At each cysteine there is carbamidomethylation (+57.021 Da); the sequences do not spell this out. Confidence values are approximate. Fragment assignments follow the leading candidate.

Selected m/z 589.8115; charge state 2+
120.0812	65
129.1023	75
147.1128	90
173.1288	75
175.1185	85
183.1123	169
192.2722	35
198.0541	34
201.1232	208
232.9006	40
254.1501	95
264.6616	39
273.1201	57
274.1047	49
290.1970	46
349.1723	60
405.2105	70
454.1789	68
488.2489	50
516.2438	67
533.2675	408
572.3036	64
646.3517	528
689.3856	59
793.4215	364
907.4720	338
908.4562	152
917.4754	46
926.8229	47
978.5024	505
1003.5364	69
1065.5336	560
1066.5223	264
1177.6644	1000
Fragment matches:
m/z 175.1185: y1 +R
m/z 405.2105: y3 +TE
m/z 793.4215: y6 +FIQ
m/z 907.4720: y7 +N
m/z 978.5024: y8 +A
m/z 1065.5336: y9 +S
m/z 201.1232: b2 +IS
m/z 533.2675: b5 +ANF
m/z 646.3517: b6 +I
m/z 183.1123: b2-18
m/z 254.1501: b3-18
m/z 516.2438: b5-17
m/z 173.1288: a2
m/z 273.1201: int(SAN)
m/z 120.0812: Imm-F
Suggested sequence: ISANFIQTER (99%)
Formula: C51H83N15O17
Calculated mass: 1177.6091 Da
Precursor error: -0.6 ppm
Bonds covered: 8 of 9
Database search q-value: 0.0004

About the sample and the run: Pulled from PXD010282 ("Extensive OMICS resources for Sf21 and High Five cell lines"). The study's record names Spodoptera frugiperda and Trichoplusia ni. The sample: strain: High Five; material: cells; extract: tryptic peptides, high pH reversed-phase prefractionated; method: MaxQuant Andromeda peak list, HCD FTMS. Proteolysis: trypsin. Fragment peaks have been charge-reduced to 1+ wherever their charge could be determined.